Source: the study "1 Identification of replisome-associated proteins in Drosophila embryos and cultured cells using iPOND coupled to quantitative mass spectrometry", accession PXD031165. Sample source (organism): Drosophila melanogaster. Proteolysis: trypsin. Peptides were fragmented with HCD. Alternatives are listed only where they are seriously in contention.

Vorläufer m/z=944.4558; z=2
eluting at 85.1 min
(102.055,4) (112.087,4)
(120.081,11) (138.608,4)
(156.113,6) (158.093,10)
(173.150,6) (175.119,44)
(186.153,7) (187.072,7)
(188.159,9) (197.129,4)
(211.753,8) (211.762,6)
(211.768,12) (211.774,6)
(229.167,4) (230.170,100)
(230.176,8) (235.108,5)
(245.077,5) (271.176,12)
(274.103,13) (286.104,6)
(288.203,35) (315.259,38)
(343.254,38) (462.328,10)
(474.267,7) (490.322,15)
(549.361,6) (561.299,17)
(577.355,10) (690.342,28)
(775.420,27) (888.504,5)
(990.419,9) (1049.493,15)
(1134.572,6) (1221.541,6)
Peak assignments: 102.055 [E immonium]; 112.087 [R-NH3 immonium]; 120.081 [F immonium]; 158.093 [y1-NH3]; 175.119 [y1]; 187.072 [internal GE]; 230.170 [tag ion]; 235.108 [internal FS]; 245.077 [internal DE]; 271.176 [y2-NH3]; 274.103 [internal ESG]; 288.203 [y2]; 315.259 [a1]; 343.254 [b1]; 462.328 [a2]; 474.267 [y4]; 490.322 [b2]; 549.361 [a3]; 561.299 [y5]; 577.355 [b3]; 690.342 [y6]; 775.420 [b5-CH4SO]; 888.504 [b6-CH4SO]; 1049.493 [y9]; 1134.572 [b8-CH4SO]
Plausible peptides:
* (tmt)-LFSM(ox)DLMDESGEIR - confident
Modified residues: a TMT 6/10/11-plex tag on the N-terminus and oxidation on M4; Formula: C77[13C]4H131N18[15N]O28S2; Monoisotopic mass: 1886.8957 Da; Precursor mass error: +0.7 ppm; Intensity explained: 83%; Cleavages seen: 9 of 13; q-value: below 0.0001; Order taken from the database: M4-D5, L6-D8, G11-E12